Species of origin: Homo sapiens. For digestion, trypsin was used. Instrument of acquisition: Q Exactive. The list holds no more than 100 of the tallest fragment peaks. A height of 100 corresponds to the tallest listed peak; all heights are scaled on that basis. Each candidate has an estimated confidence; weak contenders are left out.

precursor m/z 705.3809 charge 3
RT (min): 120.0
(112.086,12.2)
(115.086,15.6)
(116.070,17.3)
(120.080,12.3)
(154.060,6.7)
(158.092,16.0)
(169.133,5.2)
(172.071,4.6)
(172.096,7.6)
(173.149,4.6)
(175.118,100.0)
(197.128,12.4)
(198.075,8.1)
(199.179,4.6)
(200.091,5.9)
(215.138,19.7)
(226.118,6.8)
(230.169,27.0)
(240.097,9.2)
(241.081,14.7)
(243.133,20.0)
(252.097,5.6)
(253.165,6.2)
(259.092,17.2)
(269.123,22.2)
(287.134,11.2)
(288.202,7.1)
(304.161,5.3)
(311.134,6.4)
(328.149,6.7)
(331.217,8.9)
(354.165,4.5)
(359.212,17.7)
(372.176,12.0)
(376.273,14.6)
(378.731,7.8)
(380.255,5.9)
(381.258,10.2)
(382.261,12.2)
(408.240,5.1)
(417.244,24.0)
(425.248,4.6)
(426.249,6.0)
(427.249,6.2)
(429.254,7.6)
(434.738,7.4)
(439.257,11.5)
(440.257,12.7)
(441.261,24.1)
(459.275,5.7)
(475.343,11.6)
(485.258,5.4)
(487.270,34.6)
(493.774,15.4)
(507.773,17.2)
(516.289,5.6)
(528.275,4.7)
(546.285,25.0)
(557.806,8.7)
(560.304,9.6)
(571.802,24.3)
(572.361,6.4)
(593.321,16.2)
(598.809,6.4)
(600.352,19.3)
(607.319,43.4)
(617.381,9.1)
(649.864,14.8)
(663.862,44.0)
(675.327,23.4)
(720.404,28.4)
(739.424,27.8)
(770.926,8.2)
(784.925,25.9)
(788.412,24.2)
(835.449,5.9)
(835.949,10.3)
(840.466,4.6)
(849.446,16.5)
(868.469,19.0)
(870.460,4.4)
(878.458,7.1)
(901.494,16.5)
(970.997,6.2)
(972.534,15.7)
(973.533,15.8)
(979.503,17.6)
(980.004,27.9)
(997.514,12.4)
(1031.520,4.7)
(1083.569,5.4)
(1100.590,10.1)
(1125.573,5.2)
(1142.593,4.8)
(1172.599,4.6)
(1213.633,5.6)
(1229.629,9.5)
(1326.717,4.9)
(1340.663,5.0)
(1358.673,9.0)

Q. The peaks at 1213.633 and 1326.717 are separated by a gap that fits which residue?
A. The two peaks differ by 113.084; this matches leucine or isoleucine (L/I), residue mass 113.084.

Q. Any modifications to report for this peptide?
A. Modified: yes (a TMT 6/10/11-plex tag on the N-terminus and deamidation on Q5).

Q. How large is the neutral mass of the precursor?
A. 2113.121 Da, which is the difference m/z − 1.00728 multiplied by 3.

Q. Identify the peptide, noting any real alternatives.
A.
- [+229.1629]-EQLRQ[+0.9840]EQALLEEIER	99%

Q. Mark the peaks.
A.
112.086 imm(R-NH3)
158.092 y1-NH3
175.118 y1
215.138 internal LE-CO
230.169 whole tag
241.081 internal Q[+0.9840]E-H2O
243.133 internal LE
259.092 internal Q[+0.9840]E
287.134 y2-NH3
304.161 y2
331.217 a1
354.165 internal LEE-H2O
359.212 b1
372.176 internal LEE
378.731 b4++
417.244 y3
434.738 b5-NH3++
459.275 a2
485.258 internal LLEE
487.270 b2
507.773 b6++
528.275 y4-H2O
546.285 y4
571.802 b7++
572.361 a3
598.809 b8-NH3++
600.352 b3
607.319 b8++
663.862 b9++
675.327 y5
720.404 b10++
739.424 b4-NH3
784.925 b11++
788.412 y6
849.446 b12++
868.469 b5-NH3
878.458 y14++
901.494 y7
972.534 y8
973.533 y8 iso1
997.514 b6-NH3
1083.569 y9-NH3
1100.590 y9
1125.573 b7-NH3
1142.593 b7
1213.633 b8
1229.629 y10
1326.717 b9
1340.663 y11-H2O
1358.673 y11

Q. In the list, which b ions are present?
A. b1, b2, b3, b4, b6, b7, b8, b9, b10, b11 and b12.

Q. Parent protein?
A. Plectin (PLEC, Q15149), residues 1383 to 1397.